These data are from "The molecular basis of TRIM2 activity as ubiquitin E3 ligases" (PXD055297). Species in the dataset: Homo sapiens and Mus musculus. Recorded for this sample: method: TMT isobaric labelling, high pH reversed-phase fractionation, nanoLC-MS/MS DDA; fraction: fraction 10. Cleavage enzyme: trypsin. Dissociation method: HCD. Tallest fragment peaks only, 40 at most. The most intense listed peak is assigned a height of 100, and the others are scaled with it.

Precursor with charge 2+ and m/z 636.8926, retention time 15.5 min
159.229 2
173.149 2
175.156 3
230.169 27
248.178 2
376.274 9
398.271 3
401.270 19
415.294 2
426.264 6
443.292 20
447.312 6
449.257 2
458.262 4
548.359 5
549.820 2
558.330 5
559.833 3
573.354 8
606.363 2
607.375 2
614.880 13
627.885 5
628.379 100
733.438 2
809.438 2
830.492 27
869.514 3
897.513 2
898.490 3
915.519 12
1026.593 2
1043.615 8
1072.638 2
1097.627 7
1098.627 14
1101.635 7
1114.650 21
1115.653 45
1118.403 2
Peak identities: 376.274 (y1); 447.312 (y2); 548.359 (y3); 733.438 (y5); 830.492 (y6); 443.292 (b2); 897.513 (b7); 449.257 (b7++); 426.264 (b2-NH3); 809.438 (b6-NH3); 415.294 (a2); 869.514 (a7); 627.885 (prec-H2O++); 628.379 (prec-NH3++); 230.169 (cleaved tag)
Proposed peptides:
  [+229.1629]-GRPGQTAK[+229.1629] (confidence 95%)
Formula: C49[13C]8H99N15[15N]2O15
Precursor mass error: -0.7 ppm
Share of listed intensity explained: 53%
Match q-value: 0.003
From protein: Unconventional myosin-Va (Myo5a, Q99104)
Species: Mus musculus
Precursor neutral mass: 1271.771 Da
Residues whose order the peaks leave open: G1-R2, G4-Q5